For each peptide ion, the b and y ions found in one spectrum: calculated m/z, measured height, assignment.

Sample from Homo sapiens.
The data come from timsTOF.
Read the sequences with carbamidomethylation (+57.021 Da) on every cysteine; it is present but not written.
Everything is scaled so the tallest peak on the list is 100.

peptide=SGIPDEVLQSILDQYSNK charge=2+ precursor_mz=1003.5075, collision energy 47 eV
mz:1195.595 i:100 ann:y10
mz:348.188 i:74 ann:y3
mz:639.310 i:74 ann:y5
mz:698.336 i:73 ann:b7
mz:867.421 i:50 ann:y7
mz:1407.748 i:42 ann:y12
mz:939.478 i:16 ann:b9

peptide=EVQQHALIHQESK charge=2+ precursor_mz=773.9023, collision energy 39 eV
mz:741.389 i:100 ann:y6
mz:925.510 i:98 ann:y8
mz:491.246 i:72 ann:y4
mz:622.294 i:72 ann:b5
mz:806.416 i:67 ann:b7
mz:919.500 i:48 ann:b8
mz:628.305 i:47 ann:y5
mz:854.473 i:41 ann:y7
mz:485.235 i:39 ann:b4
mz:1062.569 i:39 ann:y9
mz:693.331 i:13 ann:b6

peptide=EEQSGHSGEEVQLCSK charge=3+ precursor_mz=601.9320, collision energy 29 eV
mz:234.145 i:100 ann:y2
mz:635.318 i:69 ann:y5
mz:812.317 i:68 ann:b8
mz:637.296 i:63 ann:y11++
mz:709.322 i:62 ann:y13++
mz:394.175 i:51 ann:y3
mz:665.806 i:44 ann:y12++
mz:507.260 i:43 ann:y4
mz:1169.471 i:42 ann:b11
mz:773.352 i:19 ann:y14++
mz:1070.402 i:6 ann:b10

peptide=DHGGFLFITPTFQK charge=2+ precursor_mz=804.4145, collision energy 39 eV
mz:514.204 i:100 ann:b5
mz:988.489 i:61 ann:b9
mz:627.289 i:52 ann:b6
mz:367.136 i:46 ann:b4
mz:834.472 i:46 ann:y7
mz:620.340 i:45 ann:y5
mz:721.388 i:45 ann:y6
mz:774.357 i:45 ann:b7
mz:1094.625 i:43 ann:y9
mz:887.441 i:37 ann:b8
mz:253.093 i:35 ann:b2
mz:1186.589 i:35 ann:b11
mz:981.540 i:28 ann:y8
mz:422.240 i:18 ann:y3

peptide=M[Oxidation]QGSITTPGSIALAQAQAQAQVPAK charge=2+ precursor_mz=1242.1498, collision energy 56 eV
mz:613.367 i:100 ann:y6
mz:315.203 i:85 ann:y3
mz:976.440 i:81 ann:b10
mz:542.330 i:68 ann:y5
mz:735.334 i:65 ann:b7
mz:1139.617 i:62 ann:y11
mz:420.155 i:58 ann:b4
mz:741.425 i:51 ann:y7
mz:634.286 i:49 ann:b6
mz:414.271 i:48 ann:y4
mz:889.408 i:46 ann:b9
mz:1011.558 i:43 ann:y10
mz:1394.775 i:28 ann:y14
mz:1507.859 i:25 ann:y15

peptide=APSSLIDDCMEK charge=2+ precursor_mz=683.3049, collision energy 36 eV
mz:567.227 i:100 ann:y4
mz:684.356 i:69 ann:b7
mz:1110.481 i:58 ann:y9
mz:959.414 i:55 ann:b9
mz:1197.513 i:54 ann:y10
mz:569.329 i:48 ann:b6
mz:256.129 i:47 ann:b3
mz:910.365 i:33 ann:y7
mz:1023.449 i:32 ann:y8
mz:682.253 i:28 ann:y5
mz:1294.565 i:27 ann:y11
mz:797.280 i:25 ann:y6

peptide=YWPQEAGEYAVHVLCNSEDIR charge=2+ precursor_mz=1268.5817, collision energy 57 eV
mz:775.341 i:100 ann:b6
mz:893.378 i:97 ann:y7
mz:832.362 i:77 ann:b7
mz:1195.505 i:74 ann:b10
mz:619.305 i:39 ann:y5
mz:1105.531 i:14 ann:y9

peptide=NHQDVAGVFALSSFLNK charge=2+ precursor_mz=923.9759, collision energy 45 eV
mz:252.109 i:100 ann:b2
mz:1039.496 i:93 ann:b10
mz:521.308 i:92 ann:y4
mz:1352.757 i:69 ann:y13
mz:808.456 i:68 ann:y7
mz:968.458 i:62 ann:b9
mz:594.263 i:55 ann:b5
mz:1125.630 i:55 ann:y10
mz:821.390 i:50 ann:b8
mz:665.300 i:49 ann:b6
mz:380.168 i:46 ann:b3
mz:608.340 i:46 ann:y5
mz:261.156 i:38 ann:y2
mz:695.372 i:38 ann:y6
mz:722.322 i:25 ann:b7
mz:1182.652 i:25 ann:y11
mz:495.195 i:22 ann:b4
mz:1253.689 i:20 ann:y12
mz:1026.562 i:10 ann:y9
mz:1152.580 i:10 ann:b11
mz:1595.843 i:9 ann:y15

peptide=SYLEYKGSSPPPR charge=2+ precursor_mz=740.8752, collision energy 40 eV
mz:369.224 i:100 ann:y3
mz:1112.526 i:76 ann:b10
mz:272.172 i:59 ann:y2
mz:988.521 i:42 ann:y9
mz:640.341 i:22 ann:y6
mz:466.277 i:12 ann:y4
mz:1209.579 i:9 ann:b11
mz:1015.473 i:9 ann:b9

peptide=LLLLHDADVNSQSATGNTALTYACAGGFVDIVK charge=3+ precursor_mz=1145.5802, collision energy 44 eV
mz:700.848 i:100 ann:y13++
mz:1477.765 i:99 ann:b14
mz:990.562 i:95 ann:b9
mz:757.390 i:92 ann:y14++
mz:1319.695 i:88 ann:b12
mz:925.966 i:87 ann:b18++
mz:1065.540 i:76 ann:y10
mz:875.442 i:71 ann:b17++
mz:660.351 i:70 ann:b12++
mz:834.472 i:70 ann:y8
mz:777.451 i:65 ann:y7
mz:1136.577 i:59 ann:y11
mz:703.867 i:58 ann:b13++
mz:818.420 i:58 ann:b16++
mz:1185.600 i:58 ann:b23++
mz:1191.637 i:48 ann:b11
mz:1301.134 i:48 ann:b25++
mz:573.361 i:46 ann:y5
mz:891.493 i:44 ann:b8
mz:1068.550 i:43 ann:b21++
mz:1223.089 i:33 ann:y24++
mz:905.509 i:31 ann:y9
mz:1299.640 i:29 ann:y12
mz:1104.605 i:23 ann:b10

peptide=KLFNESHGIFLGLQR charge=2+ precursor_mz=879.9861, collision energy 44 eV
mz:1456.795 i:100 ann:b13
mz:473.283 i:87 ann:y4
mz:586.367 i:80 ann:y5
mz:503.298 i:70 ann:b4
mz:856.431 i:66 ann:b7
mz:416.262 i:61 ann:y3
mz:1370.718 i:57 ann:y12
mz:733.436 i:54 ann:y6
mz:846.520 i:51 ann:y7
mz:903.541 i:50 ann:y8
mz:632.340 i:26 ann:b5
mz:1040.600 i:8 ann:y9
mz:1127.632 i:8 ann:y10

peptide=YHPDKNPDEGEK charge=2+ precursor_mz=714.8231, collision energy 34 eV
mz:462.219 i:100 ann:y4
mz:967.427 i:68 ann:b8
mz:301.130 i:63 ann:b2
mz:513.209 i:58 ann:b4
mz:674.299 i:43 ann:y6
mz:1128.517 i:29 ann:y10

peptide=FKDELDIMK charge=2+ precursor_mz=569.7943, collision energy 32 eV
mz:863.418 i:100 ann:y7
mz:748.391 i:56 ann:y6
mz:276.171 i:55 ann:b2
mz:861.435 i:54 ann:b7
mz:633.324 i:52 ann:b5
mz:391.237 i:39 ann:y3
mz:520.240 i:31 ann:b4
mz:391.198 i:29 ann:b3
mz:506.264 i:28 ann:y4
mz:619.348 i:28 ann:y5
mz:748.351 i:24 ann:b6
mz:991.513 i:14 ann:y8

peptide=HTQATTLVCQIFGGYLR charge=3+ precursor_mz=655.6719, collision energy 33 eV
mz:438.210 i:100 ann:b4
mz:565.309 i:90 ann:y5
mz:426.732 i:84 ann:b8++
mz:1113.551 i:84 ann:y9
mz:712.378 i:68 ann:y6
mz:825.462 i:66 ann:y7
mz:953.520 i:55 ann:y8
mz:508.288 i:50 ann:y4
mz:852.457 i:47 ann:b8
mz:539.257 i:33 ann:b5
mz:1140.547 i:28 ann:b10
mz:640.305 i:24 ann:b6
mz:753.389 i:24 ann:b7